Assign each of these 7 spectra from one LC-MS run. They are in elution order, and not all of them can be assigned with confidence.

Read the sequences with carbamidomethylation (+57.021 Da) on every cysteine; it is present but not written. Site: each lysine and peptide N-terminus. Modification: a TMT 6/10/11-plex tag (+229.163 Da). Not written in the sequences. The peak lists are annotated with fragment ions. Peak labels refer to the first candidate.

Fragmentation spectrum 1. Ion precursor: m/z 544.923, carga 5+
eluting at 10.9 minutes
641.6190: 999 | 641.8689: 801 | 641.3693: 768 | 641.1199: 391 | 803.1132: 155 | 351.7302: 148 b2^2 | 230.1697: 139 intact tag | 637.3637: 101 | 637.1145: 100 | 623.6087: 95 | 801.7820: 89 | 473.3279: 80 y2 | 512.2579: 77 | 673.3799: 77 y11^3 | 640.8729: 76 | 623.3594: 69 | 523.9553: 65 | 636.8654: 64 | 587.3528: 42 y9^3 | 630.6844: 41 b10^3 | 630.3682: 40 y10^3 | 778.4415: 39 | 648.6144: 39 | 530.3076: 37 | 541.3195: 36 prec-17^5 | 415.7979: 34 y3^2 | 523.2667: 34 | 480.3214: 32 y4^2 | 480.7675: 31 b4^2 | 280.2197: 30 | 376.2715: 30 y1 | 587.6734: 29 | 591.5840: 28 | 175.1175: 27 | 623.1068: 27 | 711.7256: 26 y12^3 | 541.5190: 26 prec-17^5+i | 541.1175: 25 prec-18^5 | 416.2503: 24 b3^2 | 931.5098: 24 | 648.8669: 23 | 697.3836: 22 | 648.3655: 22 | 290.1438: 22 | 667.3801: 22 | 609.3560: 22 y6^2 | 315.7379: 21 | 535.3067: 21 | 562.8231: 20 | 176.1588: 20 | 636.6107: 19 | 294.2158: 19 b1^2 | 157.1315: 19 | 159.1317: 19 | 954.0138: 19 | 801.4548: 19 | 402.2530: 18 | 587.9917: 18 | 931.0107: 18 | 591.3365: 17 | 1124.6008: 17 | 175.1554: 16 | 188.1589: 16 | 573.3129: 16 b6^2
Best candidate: KDEEGQKEEEKPK with an M+1 precursor (prob. 90%)
Explained intensity: 16%
Protein: Lens epithelium-derived growth factor (PSIP1, Q5XXA9)

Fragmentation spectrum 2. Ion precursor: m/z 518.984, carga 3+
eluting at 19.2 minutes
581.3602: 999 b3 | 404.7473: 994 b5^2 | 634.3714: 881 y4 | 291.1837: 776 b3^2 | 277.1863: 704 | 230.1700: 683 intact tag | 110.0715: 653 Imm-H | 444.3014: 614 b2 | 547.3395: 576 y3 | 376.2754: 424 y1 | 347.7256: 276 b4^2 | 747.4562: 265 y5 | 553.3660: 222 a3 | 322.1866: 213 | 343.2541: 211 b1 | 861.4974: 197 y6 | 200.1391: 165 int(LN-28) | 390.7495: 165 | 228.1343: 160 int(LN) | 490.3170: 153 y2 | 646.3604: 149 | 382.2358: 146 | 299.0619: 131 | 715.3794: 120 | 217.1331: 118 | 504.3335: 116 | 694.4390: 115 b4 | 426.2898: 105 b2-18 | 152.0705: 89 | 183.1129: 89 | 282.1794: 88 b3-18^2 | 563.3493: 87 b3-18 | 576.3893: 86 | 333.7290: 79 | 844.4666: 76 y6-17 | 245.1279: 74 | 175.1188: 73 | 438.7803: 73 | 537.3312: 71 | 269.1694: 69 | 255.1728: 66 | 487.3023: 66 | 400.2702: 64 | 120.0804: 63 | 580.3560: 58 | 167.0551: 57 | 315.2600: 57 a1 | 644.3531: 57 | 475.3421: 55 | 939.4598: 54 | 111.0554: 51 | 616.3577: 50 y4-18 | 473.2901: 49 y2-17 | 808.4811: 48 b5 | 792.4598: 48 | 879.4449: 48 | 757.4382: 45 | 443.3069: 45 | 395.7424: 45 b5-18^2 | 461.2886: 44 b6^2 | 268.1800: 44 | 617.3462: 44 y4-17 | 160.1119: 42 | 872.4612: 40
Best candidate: LTHLNLSGNK (prob. 99%)
Explained intensity: 72%
Specificity: one end was not made by the enzyme

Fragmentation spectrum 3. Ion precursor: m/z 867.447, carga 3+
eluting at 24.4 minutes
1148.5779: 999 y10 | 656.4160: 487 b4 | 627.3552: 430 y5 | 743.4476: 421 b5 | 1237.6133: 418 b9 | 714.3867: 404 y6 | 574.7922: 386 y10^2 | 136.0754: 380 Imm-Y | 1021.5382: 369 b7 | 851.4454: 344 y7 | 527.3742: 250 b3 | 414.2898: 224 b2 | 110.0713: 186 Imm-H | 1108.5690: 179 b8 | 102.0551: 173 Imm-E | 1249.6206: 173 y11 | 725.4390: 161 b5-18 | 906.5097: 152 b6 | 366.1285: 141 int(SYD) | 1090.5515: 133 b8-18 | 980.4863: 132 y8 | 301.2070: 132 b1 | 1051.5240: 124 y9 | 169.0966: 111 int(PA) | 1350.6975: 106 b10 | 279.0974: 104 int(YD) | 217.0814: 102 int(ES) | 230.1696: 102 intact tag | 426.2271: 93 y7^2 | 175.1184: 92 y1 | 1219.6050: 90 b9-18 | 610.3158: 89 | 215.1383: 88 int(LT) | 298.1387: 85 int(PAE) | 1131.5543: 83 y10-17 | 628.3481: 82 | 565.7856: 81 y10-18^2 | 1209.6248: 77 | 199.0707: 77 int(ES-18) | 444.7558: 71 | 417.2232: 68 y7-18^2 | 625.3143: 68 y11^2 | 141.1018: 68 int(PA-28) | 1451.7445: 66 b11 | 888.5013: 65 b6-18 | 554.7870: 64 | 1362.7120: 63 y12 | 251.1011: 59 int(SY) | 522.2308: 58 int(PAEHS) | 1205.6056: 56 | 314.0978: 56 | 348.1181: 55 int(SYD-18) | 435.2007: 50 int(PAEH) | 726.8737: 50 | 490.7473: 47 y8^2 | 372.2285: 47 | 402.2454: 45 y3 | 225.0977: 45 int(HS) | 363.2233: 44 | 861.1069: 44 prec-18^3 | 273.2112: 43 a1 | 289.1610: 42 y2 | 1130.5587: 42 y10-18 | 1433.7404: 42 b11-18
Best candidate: AILESYDSELTPAEHSPQLNR with an M+1 precursor (prob. 99%)
Explained intensity: 93%
Protein: Mitotic spindle assembly checkpoint protein MAD1 (MAD1L1, A0A8V0ZC99)

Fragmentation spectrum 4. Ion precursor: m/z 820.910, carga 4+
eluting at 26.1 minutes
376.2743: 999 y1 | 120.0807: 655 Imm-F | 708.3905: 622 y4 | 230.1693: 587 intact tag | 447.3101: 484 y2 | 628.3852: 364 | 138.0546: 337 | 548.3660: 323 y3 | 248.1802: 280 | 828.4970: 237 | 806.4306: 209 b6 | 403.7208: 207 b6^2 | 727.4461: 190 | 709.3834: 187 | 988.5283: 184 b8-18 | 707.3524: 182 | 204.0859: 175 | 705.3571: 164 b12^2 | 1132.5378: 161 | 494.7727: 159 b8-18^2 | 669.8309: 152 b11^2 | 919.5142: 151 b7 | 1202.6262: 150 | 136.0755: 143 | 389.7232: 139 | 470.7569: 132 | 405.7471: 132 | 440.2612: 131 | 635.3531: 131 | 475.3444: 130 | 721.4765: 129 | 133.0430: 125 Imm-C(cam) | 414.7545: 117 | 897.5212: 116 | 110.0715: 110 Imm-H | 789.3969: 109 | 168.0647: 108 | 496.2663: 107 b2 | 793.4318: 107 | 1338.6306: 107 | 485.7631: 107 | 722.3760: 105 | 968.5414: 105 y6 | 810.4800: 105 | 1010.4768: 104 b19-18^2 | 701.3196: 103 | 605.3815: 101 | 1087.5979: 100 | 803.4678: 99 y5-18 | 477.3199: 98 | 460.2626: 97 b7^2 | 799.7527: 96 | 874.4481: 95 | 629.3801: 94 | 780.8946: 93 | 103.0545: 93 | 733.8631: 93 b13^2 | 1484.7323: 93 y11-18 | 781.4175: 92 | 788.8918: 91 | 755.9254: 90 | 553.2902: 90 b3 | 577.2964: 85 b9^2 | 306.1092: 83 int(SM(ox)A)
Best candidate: HEGPGVLSM(ox)ANAGPNTN(deam)GSQFFICTAK (prob. 60%); or HEGPGVLSM(ox)ANAGPN(deam)TNGSQFFICTAK (prob. 25%); or something else (prob. 15%)

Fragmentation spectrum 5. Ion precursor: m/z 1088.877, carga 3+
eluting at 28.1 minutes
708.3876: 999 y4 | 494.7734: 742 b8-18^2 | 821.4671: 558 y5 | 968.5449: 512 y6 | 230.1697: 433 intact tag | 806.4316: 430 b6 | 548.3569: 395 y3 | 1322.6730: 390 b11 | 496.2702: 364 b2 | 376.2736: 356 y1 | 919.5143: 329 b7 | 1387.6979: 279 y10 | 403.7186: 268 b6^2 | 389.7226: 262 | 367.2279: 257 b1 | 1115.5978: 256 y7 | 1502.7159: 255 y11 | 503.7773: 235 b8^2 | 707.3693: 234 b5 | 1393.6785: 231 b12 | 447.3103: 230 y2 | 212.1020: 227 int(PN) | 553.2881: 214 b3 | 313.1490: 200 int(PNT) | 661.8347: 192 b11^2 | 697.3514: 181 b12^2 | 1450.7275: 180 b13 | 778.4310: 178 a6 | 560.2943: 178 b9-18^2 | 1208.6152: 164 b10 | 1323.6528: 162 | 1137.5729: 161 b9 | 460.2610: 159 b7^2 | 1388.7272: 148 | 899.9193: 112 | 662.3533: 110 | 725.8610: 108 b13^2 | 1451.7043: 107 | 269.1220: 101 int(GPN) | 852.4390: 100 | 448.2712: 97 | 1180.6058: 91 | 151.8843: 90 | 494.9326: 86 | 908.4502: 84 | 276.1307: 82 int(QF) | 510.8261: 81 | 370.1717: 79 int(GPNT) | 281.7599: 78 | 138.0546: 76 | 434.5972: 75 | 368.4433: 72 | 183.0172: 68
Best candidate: HEGPGVLSMANAGPNTN(deam)GSQFFICTAK (prob. 80%); or HEGPGVLSMANAGPN(deam)TNGSQFFICTAK (prob. 10%)

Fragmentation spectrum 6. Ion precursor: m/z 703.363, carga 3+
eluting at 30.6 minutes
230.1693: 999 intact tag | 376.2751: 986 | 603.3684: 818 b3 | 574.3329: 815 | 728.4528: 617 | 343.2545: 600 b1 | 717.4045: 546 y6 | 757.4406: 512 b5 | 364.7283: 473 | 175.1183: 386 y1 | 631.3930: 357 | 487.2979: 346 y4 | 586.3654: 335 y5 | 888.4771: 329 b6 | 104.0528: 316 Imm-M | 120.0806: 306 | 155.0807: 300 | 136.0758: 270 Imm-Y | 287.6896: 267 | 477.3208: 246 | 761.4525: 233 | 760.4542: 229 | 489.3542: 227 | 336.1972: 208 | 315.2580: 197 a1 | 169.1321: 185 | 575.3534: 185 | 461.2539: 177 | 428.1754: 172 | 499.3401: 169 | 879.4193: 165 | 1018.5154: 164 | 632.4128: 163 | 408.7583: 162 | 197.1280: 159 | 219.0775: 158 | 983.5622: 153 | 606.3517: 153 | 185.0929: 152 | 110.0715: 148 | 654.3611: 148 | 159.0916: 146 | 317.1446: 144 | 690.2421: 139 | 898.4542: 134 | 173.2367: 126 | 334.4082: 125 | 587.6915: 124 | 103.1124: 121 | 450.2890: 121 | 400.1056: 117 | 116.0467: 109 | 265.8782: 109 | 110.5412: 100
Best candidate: IPYPGMSN(deam)SDVMVALQR (prob. 90%)
Explained intensity: 37%
Protein: Tyrosine-protein kinase (LYN, A0A8V0XKJ7)

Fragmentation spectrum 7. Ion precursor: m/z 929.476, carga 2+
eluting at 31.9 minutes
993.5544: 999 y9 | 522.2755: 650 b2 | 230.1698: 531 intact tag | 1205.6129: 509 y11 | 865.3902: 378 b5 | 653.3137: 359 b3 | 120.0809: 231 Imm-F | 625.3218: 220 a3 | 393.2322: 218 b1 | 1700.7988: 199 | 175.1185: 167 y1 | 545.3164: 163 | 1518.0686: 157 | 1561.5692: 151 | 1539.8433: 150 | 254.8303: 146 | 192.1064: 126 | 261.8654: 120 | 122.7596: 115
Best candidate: YEMPN(deam)GSPVFIAFR (prob. 60%); or something else (prob. 40%)

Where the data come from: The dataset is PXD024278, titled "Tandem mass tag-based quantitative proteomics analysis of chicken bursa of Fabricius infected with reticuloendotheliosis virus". The sample analysed here came from Gallus gallus. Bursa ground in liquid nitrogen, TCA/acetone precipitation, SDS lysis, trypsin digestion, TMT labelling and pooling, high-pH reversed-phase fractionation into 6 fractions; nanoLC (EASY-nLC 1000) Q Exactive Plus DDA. Sample conditions: strain: specific-pathogen-free chicken; material: bursa of Fabricius; fraction: 5. Enzyme used for proteolysis: trypsin. Mass spectrometer: Q Exactive Plus. Fragmentation method: HCD.